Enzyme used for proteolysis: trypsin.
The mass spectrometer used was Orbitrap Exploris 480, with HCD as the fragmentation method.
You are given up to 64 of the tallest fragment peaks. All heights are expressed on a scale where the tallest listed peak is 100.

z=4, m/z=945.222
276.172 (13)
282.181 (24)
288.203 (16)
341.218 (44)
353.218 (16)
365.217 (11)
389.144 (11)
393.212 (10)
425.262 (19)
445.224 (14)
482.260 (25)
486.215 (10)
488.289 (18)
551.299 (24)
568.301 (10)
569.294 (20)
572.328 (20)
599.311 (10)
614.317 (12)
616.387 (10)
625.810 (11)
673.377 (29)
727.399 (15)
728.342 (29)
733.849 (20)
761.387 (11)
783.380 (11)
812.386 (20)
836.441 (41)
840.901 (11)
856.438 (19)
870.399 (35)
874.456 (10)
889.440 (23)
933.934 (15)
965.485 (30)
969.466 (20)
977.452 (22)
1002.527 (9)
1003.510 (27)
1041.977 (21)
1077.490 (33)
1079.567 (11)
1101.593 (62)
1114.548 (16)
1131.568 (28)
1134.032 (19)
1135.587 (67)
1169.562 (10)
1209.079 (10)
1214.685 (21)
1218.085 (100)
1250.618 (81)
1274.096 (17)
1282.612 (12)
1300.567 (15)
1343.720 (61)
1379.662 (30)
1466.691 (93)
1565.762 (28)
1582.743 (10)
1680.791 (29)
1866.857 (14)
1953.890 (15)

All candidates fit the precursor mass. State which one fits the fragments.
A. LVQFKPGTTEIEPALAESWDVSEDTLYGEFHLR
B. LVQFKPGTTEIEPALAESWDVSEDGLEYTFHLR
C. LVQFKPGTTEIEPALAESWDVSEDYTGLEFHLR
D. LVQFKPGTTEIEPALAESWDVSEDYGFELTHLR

Which one? B, LVQFKPGTTEIEPALAESWDVSEDGLEYTFHLR. Tally of matched b and y ions: 32 for A, 35 for B, 32 for C and 31 for D.

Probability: 99%
Fragment annotation: 276.172 [internal FK], 282.181 [internal PAL], 288.203 [y2], 341.218 [b3], 353.218 [internal PALA], 389.144 [internal SWD], 425.262 [y3], 482.260 [internal PALAE], 488.289 [b4], 551.299 [b10 2+], 568.301 [y9 2+], 569.294 [internal PALAES], 572.328 [y4], 616.387 [b5], 625.810 [y10 2+], 673.377 [y5], 733.849 [y12 2+], 783.380 [y13 2+], 812.386 [y21 3+], 836.441 [y6], 840.901 [y14 2+], 933.934 [y15 2+], 965.485 [y7], 977.452 [y16 2+], 1041.977 [y17 2+], 1077.490 [y18 2+], 1101.593 [b10], 1134.032 [y19 2+], 1135.587 [y9], 1169.562 [y20 2+], 1209.079 [y21-H2O 2+], 1214.685 [b11], 1218.085 [y21 2+], 1250.618 [y10], 1274.096 [y22-NH3 2+], 1282.612 [y22 2+], 1343.720 [b12], 1379.662 [y11], 1466.691 [y12], 1565.762 [y13], 1680.791 [y14], 1866.857 [y15], 1953.890 [y16]